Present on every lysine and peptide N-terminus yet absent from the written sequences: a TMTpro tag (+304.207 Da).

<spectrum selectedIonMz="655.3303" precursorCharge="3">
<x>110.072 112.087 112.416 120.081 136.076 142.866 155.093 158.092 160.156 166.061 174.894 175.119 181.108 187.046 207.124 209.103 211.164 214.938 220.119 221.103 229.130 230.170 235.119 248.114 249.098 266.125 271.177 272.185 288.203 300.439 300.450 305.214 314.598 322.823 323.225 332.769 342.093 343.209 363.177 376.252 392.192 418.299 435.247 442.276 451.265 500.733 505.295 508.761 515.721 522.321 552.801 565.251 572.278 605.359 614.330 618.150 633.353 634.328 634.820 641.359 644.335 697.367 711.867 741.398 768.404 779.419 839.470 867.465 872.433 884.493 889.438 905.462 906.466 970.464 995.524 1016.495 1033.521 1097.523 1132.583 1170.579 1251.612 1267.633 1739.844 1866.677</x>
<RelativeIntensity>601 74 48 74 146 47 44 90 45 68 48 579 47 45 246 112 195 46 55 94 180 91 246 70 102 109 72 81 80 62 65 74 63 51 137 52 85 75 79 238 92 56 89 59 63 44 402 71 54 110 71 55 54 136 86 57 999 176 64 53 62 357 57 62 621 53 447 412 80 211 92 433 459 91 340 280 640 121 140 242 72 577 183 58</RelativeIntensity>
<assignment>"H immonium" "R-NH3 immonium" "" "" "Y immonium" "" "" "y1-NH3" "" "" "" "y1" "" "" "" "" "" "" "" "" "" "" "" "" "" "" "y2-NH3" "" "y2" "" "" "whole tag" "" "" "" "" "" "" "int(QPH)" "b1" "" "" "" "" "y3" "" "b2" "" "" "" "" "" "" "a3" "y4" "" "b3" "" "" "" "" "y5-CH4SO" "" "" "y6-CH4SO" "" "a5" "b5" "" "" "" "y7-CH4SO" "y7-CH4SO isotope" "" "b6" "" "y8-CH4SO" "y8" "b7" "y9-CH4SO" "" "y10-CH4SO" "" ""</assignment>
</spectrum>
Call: AEQPHQHAM[Oxidation]YYLR (confidence 0.99)
Modified residues: oxidation on M9; Theoretical neutral mass: 1962.9695 Da; Precursor error: -0.2 ppm; Backbone bonds with an ion: 10 of 12; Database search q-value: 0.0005; Species: Homo sapiens

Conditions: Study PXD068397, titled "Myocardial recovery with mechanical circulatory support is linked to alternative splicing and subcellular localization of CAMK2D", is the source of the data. Organism: Homo sapiens. Digestion was done with trypsin. Data were collected on Q Exactive HF-X. Fragment peaks have been charge-reduced to 1+ wherever their charge could be determined.